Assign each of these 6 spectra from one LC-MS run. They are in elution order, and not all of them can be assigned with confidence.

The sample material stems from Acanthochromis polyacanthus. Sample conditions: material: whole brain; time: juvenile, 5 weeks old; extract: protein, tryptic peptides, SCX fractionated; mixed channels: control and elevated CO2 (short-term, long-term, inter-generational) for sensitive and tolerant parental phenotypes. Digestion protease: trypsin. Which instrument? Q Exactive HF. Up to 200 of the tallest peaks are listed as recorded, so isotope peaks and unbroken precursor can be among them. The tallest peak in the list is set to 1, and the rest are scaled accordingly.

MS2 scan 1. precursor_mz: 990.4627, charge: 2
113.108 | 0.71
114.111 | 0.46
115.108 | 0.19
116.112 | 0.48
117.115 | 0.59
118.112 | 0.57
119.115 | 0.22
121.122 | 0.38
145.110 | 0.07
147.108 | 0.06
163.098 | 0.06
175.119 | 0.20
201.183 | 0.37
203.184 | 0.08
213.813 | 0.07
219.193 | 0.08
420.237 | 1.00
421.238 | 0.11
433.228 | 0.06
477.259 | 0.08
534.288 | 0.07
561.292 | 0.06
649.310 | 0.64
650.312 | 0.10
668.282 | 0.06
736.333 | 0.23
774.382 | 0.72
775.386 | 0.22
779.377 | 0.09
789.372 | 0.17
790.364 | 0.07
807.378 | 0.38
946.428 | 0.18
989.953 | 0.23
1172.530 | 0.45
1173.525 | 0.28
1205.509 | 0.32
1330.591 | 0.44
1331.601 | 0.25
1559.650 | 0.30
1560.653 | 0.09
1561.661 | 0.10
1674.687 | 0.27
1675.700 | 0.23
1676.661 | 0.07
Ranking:
  [+304.2054]-DGGDSAPEGDSQQQQR with an M+1 precursor (prob. 90%)
Explained intensity: 87%
Order not fixed by the main ion series: P7-E8, G9-D10, S11-Q15
Fragment annotation: [(113.11, "tag reporter"), (114.11, "tag reporter"), (115.11, "tag reporter"), (116.11, "tag reporter"), (117.12, "tag reporter"), (118.11, "tag reporter"), (119.12, "tag reporter"), (121.12, "tag reporter"), (175.12, "y(1)"), (420.24, "b(1)"), (421.24, "b(1)+i"), (477.26, "b(2)"), (534.29, "b(3)"), (649.31, "b(4)"), (650.31, "b(4)+i"), (736.33, "b(5)"), (774.38, "y(6)"), (775.39, "y(6)+i"), (779.38, "a(6)"), (789.37, "b(6)-H2O"), (807.38, "b(6)"), (946.43, "y(8)"), (989.95, "precursor(2+)"), (1172.53, "y(10)"), (1173.53, "y(10)+i"), (1205.51, "b(10)"), (1330.59, "y(12)"), (1331.60, "y(12)+i"), (1559.65, "y(15)"), (1560.65, "y(15)+i"), (1561.66, "y(15)+2i")]

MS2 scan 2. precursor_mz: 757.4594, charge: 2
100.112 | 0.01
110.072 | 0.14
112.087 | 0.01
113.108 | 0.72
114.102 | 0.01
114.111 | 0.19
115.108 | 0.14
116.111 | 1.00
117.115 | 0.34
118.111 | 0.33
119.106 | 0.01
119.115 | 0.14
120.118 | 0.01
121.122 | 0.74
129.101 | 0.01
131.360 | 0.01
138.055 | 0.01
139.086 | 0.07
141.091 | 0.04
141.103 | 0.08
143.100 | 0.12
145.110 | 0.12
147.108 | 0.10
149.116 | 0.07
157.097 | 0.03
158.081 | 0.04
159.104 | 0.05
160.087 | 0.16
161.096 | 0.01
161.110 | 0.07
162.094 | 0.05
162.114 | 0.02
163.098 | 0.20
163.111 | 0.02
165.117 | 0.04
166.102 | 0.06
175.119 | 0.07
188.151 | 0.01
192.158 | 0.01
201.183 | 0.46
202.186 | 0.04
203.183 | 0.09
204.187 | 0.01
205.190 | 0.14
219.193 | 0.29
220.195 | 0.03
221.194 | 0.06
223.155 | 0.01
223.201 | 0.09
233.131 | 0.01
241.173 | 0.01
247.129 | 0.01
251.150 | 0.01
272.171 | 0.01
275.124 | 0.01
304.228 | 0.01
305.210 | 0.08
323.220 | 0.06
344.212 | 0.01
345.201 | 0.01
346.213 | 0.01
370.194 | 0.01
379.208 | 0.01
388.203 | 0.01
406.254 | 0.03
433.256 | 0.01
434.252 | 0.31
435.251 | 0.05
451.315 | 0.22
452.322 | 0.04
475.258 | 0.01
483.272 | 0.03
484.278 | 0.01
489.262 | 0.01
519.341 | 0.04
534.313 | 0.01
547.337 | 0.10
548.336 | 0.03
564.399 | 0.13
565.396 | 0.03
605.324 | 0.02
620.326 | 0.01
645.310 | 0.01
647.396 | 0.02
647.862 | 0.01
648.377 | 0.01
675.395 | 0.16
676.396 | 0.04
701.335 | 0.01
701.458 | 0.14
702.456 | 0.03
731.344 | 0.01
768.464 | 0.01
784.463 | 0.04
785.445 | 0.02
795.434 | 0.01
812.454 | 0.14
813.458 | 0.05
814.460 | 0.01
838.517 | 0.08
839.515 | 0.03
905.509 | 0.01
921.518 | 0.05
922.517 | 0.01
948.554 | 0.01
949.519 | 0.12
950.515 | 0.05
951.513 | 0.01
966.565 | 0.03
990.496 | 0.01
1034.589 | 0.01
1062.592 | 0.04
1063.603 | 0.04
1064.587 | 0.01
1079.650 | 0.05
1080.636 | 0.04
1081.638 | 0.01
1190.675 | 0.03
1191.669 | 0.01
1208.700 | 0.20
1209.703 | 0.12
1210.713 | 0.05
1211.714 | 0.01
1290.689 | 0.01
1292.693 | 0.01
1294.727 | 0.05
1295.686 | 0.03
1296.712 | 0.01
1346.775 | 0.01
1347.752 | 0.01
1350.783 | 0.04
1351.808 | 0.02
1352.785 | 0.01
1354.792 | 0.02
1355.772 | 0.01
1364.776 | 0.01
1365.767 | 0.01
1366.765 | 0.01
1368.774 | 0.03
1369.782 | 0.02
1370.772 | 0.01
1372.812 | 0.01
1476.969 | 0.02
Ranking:
  [+304.2054]-EIQHHLK[+304.2054] with an M+1 precursor (prob. 99%)
Explained intensity: 60%
Order not fixed by the main ion series: none
Fragment annotation: [(110.07, "imm H"), (113.11, "tag reporter"), (114.10, "tag reporter"), (114.11, "tag reporter"), (115.11, "tag reporter"), (116.11, "tag reporter"), (117.12, "tag reporter"), (118.11, "tag reporter"), (119.11, "tag reporter"), (119.12, "tag reporter"), (120.12, "tag reporter"), (121.12, "tag reporter"), (305.21, "whole tag"), (379.21, "IQH internal"), (406.25, "a(1)"), (434.25, "b(1)"), (451.32, "y(1)"), (452.32, "y(1)+i"), (475.26, "b(5)(2+)"), (519.34, "a(2)"), (547.34, "b(2)"), (548.34, "b(2)+i"), (564.40, "y(2)"), (647.40, "a(3)"), (675.40, "b(3)"), (676.40, "b(3)+i"), (701.46, "y(3)"), (702.46, "y(3)+i"), (784.46, "a(4)"), (795.43, "b(4)-NH3"), (812.45, "b(4)"), (813.46, "b(4)+i"), (814.46, "b(4)+2i"), (838.52, "y(4)"), (839.52, "y(4)+i"), (921.52, "a(5)"), (922.52, "a(5)+i"), (949.52, "b(5)"), (950.52, "b(5)+i"), (951.51, "b(5)+2i"), (966.57, "y(5)"), (1062.59, "b(6)"), (1063.60, "b(6)+i"), (1079.65, "y(6)")]

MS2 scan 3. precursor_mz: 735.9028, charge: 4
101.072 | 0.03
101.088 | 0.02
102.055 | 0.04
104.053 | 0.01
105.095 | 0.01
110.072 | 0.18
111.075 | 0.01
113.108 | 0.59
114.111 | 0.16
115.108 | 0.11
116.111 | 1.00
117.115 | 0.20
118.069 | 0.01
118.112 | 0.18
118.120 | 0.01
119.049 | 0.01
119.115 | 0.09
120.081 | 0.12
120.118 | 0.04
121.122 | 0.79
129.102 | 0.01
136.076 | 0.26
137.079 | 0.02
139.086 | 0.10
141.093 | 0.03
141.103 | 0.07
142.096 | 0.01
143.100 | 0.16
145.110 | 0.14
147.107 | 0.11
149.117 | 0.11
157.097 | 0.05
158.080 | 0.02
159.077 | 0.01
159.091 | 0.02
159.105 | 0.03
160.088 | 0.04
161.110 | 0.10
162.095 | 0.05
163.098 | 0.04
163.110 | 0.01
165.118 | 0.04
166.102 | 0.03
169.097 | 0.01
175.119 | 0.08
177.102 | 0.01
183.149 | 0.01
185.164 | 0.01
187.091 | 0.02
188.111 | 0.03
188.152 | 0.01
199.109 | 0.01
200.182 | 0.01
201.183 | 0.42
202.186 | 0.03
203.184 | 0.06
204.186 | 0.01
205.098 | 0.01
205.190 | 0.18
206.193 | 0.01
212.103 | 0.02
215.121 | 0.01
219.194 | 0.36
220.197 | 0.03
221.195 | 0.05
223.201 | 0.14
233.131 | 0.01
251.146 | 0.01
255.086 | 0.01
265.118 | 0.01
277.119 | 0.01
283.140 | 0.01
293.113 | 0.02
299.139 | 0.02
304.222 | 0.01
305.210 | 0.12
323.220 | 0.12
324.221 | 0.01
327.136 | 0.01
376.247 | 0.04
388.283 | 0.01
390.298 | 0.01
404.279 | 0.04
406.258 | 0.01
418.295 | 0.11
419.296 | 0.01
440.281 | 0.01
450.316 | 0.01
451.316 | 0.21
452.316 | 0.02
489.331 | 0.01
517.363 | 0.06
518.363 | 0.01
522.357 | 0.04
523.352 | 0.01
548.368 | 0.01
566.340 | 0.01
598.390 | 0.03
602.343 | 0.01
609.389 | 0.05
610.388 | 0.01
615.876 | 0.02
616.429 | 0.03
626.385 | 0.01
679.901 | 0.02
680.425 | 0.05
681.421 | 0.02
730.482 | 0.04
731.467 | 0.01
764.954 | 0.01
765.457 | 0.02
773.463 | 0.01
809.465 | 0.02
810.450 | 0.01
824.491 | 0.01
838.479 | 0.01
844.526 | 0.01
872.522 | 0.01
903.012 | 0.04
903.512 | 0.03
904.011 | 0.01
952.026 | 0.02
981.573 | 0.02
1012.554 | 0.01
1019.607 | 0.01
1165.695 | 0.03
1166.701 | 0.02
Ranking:
  [+304.2054]-GK[+304.2054]HLADQLGFEYYEASAK[+304.2054] with an M+1 precursor (prob. 95%)
Explained intensity: 54%
Order not fixed by the main ion series: G1-D6, L8-G9
Fragment annotation: [(101.07, "imm Q"), (102.06, "imm E"), (110.07, "imm H"), (111.08, "imm H+i"), (113.11, "tag reporter"), (114.11, "tag reporter"), (115.11, "tag reporter"), (116.11, "tag reporter"), (117.12, "tag reporter"), (118.11, "tag reporter"), (118.12, "tag reporter"), (119.12, "tag reporter"), (120.12, "tag reporter"), (121.12, "tag reporter"), (136.08, "imm Y"), (137.08, "imm Y+i"), (305.21, "whole tag"), (451.32, "y(1)"), (452.32, "y(1)+i"), (522.36, "y(2)"), (602.34, "b(11)(3+)"), (609.39, "y(3)"), (610.39, "y(3)+i"), (615.88, "b(6)(2+)"), (679.90, "b(7)(2+)"), (680.43, "y(4)"), (764.95, "b(9)(2+)"), (765.46, "b(9)(2+)+i"), (809.47, "y(5)"), (838.48, "b(10)(2+)"), (903.01, "b(11)(2+)"), (903.51, "b(11)(2+)+i"), (904.01, "b(11)(2+)+2i")]

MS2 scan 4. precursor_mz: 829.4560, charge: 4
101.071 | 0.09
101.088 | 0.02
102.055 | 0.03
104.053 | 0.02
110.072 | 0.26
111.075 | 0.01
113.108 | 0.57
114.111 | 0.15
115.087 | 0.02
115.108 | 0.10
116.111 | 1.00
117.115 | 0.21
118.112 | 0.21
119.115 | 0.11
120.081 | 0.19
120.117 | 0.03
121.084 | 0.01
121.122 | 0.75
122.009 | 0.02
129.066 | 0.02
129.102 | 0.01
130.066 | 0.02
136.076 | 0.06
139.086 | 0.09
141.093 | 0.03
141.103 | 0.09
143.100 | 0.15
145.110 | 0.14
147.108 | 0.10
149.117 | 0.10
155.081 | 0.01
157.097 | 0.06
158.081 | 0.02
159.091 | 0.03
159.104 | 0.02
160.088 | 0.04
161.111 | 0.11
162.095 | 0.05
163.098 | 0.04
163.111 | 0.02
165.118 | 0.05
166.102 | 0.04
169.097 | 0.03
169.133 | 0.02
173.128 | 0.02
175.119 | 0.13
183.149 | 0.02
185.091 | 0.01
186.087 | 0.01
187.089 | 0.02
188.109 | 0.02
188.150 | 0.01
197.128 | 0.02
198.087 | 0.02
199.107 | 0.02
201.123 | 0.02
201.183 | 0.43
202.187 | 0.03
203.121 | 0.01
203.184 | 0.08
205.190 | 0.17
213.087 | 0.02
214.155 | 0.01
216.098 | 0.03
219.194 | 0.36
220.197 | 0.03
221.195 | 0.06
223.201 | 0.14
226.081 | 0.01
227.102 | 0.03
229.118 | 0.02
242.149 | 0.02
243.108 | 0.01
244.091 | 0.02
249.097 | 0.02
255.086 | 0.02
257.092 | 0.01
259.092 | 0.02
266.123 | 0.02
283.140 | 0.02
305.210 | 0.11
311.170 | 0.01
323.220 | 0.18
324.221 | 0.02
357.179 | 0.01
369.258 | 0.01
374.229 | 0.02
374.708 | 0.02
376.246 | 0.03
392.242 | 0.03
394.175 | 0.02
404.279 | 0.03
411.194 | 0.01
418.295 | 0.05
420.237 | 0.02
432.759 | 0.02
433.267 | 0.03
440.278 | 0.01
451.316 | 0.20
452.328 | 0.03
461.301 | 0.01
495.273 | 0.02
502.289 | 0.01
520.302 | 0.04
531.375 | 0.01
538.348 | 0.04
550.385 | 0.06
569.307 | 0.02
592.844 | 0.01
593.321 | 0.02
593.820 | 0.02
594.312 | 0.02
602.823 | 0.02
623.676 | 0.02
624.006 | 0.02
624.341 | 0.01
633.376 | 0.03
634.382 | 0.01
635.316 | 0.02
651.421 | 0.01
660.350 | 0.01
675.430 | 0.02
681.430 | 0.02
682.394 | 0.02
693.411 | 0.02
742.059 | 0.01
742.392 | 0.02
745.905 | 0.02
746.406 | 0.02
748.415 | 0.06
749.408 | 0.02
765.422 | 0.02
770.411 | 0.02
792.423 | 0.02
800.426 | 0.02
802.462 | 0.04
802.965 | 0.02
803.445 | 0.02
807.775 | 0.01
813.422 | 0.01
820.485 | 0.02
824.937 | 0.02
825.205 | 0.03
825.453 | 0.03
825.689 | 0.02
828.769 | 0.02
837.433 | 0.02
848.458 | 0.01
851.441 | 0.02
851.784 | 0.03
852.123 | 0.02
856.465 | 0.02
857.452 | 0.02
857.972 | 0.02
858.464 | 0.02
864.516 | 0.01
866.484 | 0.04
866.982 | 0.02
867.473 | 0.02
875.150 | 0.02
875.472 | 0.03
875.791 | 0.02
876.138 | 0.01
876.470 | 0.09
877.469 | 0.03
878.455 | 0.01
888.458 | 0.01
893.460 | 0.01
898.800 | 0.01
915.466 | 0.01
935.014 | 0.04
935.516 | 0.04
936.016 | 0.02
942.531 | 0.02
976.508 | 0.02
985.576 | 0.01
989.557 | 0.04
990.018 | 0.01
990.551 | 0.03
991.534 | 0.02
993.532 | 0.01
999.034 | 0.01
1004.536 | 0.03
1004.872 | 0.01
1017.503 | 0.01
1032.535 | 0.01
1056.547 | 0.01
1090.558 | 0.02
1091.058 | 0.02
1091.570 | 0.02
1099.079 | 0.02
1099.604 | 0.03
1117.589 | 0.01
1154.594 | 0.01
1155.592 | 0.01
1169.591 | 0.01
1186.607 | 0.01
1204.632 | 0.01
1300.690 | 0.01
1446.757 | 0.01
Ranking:
  [+304.2054]-SQLDQIQSLQHQLQQQLEEQK[+304.2054]R with an M+1 precursor (prob. 70%)
  [+304.2054]-SQLDQIQSLQ[+0.9840]HQLQQQLEEQK[+304.2054]R (prob. 15%)
Fragment annotation, assuming the first: [(101.07, "imm Q"), (102.06, "imm E"), (110.07, "imm H"), (111.08, "imm H+i"), (113.11, "tag reporter"), (114.11, "tag reporter"), (115.11, "tag reporter"), (116.11, "tag reporter"), (117.12, "tag reporter"), (118.11, "tag reporter"), (119.12, "tag reporter"), (120.12, "tag reporter"), (121.12, "tag reporter"), (175.12, "y(1)"), (305.21, "whole tag"), (392.24, "b(1)"), (432.76, "y(4)(2+)"), (502.29, "b(2)-H2O"), (520.30, "b(2)"), (623.68, "y(12)(3+)"), (624.01, "y(12)(3+)+i"), (624.34, "y(12)(3+)+2i"), (633.38, "b(3)"), (634.38, "b(3)+i"), (745.91, "y(9)(2+)"), (746.41, "y(9)(2+)+i"), (748.42, "b(4)"), (802.46, "y(10)(2+)"), (802.97, "y(10)(2+)+i"), (824.94, "precursor-NH3(4+)"), (857.97, "y(11)-NH3(2+)"), (864.52, "y(4)"), (866.48, "y(11)(2+)"), (866.98, "y(11)(2+)+i"), (876.47, "b(5)"), (877.47, "b(5)+i"), (935.01, "y(12)(2+)"), (935.52, "y(12)(2+)+i"), (936.02, "y(12)(2+)+2i"), (976.51, "b(14)(2+)"), (989.56, "b(6)"), (990.02, "y(13)-H2O(2+)"), (999.03, "y(13)(2+)"), (1099.08, "y(15)(2+)"), (1099.60, "b(7)-H2O"), (1154.59, "y(16)-NH3(2+)"), (1204.63, "b(8)"), (1300.69, "b(9)-NH3")]

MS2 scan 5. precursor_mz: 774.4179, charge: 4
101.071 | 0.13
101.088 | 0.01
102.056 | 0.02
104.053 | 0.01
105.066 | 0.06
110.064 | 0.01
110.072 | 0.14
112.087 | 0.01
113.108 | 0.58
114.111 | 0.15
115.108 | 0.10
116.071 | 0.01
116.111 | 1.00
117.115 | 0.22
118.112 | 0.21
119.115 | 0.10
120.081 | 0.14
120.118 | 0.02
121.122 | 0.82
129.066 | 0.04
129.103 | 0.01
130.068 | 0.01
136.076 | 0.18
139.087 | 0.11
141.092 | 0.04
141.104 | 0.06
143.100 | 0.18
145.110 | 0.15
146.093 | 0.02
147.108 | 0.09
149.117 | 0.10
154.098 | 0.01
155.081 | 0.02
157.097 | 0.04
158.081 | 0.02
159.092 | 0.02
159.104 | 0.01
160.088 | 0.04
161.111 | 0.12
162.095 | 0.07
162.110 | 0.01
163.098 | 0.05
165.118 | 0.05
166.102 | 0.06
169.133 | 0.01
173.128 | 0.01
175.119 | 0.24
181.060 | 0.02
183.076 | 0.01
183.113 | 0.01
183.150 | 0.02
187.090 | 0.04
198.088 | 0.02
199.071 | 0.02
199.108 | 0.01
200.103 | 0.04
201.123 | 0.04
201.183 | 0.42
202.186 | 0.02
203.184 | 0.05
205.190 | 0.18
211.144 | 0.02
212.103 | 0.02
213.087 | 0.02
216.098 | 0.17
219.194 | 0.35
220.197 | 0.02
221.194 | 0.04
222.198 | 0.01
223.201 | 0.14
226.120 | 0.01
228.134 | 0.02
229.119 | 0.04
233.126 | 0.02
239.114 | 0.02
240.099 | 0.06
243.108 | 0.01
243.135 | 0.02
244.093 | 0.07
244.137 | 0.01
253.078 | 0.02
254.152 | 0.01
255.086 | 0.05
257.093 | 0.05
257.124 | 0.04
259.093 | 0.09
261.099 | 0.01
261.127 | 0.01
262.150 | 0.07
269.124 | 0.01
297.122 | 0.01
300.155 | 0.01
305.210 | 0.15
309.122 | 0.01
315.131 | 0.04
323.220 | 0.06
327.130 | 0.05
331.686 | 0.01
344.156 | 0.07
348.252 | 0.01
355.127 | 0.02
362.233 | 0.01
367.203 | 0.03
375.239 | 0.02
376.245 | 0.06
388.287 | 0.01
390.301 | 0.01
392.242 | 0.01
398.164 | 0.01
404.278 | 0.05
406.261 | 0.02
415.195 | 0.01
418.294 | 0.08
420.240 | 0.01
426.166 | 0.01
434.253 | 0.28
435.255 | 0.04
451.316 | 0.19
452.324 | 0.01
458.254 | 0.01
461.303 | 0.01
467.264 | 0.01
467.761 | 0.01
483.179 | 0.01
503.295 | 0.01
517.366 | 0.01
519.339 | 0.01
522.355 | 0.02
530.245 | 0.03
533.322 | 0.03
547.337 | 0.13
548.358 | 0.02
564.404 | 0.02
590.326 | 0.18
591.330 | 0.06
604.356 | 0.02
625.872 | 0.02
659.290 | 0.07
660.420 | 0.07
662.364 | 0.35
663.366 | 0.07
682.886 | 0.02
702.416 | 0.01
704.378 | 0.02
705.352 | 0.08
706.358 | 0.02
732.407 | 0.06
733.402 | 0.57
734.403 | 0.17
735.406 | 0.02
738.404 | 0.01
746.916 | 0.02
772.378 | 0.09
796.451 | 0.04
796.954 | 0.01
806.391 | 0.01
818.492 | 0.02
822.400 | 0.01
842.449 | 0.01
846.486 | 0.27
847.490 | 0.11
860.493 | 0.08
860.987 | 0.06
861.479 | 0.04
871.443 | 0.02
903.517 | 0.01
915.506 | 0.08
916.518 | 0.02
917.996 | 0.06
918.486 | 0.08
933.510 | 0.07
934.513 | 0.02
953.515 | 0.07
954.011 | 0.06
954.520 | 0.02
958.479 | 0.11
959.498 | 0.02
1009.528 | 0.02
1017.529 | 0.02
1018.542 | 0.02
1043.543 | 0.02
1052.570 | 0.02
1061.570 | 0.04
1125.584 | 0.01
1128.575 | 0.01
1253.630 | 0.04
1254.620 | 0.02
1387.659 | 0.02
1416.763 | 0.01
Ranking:
  [+304.2054]-EIDAISQQAN[+0.9840]GAVQNLK[+304.2054]DSQISR (prob. 90%)
Explained intensity: 55%
Order not fixed by the main ion series: G11-A12, L16-K17
Fragment annotation: [(101.07, "imm Q"), (102.06, "imm E"), (112.09, "imm R-NH3"), (113.11, "tag reporter"), (114.11, "tag reporter"), (115.11, "tag reporter"), (116.11, "tag reporter"), (117.12, "tag reporter"), (118.11, "tag reporter"), (119.12, "tag reporter"), (120.12, "tag reporter"), (121.12, "tag reporter"), (175.12, "y(1)"), (228.13, "GAV internal"), (244.09, "AN[+0.9840]G internal"), (262.15, "y(2)"), (300.16, "IDA internal"), (305.21, "whole tag"), (315.13, "QAN[+0.9840] internal"), (344.16, "SQQ internal"), (375.24, "y(3)"), (406.26, "a(1)"), (415.20, "SQQA internal"), (434.25, "b(1)"), (435.26, "b(1)+i"), (503.30, "y(4)"), (519.34, "a(2)"), (547.34, "b(2)"), (590.33, "y(5)"), (591.33, "y(5)+i"), (625.87, "y(8)(2+)"), (662.36, "b(3)"), (663.37, "b(3)+i"), (682.89, "y(9)(2+)"), (705.35, "y(6)"), (706.36, "y(6)+i"), (733.40, "b(4)"), (734.40, "b(4)+i"), (735.41, "b(4)+2i"), (738.40, "y(10)-NH3(2+)"), (746.92, "y(10)(2+)"), (796.45, "y(11)(2+)"), (796.95, "y(11)(2+)+i"), (818.49, "a(5)"), (846.49, "b(5)"), (847.49, "b(5)+i"), (860.49, "y(13)(2+)"), (915.51, "b(6)-H2O"), (916.52, "b(6)-H2O+i"), (918.00, "y(14)(2+)"), (933.51, "b(6)"), (934.51, "b(6)+i"), (953.52, "y(15)(2+)"), (954.01, "y(15)(2+)+i"), (954.52, "y(15)(2+)+2i"), (1017.53, "y(16)(2+)"), (1061.57, "b(7)")]

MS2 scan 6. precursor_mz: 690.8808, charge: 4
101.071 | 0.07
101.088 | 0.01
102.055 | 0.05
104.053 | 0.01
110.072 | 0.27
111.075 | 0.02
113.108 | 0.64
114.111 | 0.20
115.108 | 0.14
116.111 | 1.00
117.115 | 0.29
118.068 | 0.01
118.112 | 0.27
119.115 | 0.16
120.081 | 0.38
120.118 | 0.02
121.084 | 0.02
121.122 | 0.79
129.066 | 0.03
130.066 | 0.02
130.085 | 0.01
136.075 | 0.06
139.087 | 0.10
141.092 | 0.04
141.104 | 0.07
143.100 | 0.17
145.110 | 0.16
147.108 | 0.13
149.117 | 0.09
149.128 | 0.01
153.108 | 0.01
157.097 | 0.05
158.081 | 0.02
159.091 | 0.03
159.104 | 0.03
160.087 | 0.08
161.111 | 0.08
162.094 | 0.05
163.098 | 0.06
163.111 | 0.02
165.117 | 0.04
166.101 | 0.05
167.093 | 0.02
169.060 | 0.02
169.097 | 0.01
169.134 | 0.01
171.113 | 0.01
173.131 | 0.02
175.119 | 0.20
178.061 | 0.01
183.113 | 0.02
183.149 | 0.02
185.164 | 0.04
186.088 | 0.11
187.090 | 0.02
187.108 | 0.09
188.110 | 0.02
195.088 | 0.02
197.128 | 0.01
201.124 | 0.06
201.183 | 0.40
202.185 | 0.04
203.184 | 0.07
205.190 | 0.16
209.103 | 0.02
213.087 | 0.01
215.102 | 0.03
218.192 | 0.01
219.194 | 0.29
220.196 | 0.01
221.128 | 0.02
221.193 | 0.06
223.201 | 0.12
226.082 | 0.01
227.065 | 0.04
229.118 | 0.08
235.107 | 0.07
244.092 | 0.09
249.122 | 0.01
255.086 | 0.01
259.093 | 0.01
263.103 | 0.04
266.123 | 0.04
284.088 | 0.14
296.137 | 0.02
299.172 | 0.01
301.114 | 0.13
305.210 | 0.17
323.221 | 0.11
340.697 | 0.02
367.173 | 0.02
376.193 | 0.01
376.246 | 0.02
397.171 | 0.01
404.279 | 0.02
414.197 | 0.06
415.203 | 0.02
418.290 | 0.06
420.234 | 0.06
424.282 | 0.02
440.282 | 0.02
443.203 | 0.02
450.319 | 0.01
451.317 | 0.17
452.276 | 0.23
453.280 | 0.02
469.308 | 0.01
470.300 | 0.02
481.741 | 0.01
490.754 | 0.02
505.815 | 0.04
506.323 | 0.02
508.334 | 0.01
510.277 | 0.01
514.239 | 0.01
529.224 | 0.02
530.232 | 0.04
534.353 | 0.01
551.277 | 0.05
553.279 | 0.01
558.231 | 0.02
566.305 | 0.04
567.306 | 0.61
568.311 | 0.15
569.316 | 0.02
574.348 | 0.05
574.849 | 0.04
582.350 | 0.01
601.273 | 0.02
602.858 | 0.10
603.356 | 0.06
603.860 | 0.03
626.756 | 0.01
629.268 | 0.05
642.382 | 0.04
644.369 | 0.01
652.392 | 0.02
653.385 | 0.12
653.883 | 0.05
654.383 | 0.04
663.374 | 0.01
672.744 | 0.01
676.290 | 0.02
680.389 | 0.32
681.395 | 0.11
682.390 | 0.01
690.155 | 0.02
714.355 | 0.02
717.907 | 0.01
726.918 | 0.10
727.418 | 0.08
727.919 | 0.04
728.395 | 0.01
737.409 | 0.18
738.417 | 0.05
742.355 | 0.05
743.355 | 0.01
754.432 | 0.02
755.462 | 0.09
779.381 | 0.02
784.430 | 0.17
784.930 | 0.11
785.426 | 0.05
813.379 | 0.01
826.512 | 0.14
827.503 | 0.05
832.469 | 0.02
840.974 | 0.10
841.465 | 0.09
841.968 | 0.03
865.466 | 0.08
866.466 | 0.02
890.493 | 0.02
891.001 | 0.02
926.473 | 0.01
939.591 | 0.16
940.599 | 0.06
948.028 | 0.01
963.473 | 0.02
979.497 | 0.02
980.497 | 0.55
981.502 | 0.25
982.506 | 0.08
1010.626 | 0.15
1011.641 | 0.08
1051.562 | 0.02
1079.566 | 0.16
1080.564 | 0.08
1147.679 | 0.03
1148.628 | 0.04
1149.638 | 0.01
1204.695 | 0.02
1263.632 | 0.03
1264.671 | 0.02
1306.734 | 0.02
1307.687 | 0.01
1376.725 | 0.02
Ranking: no confident match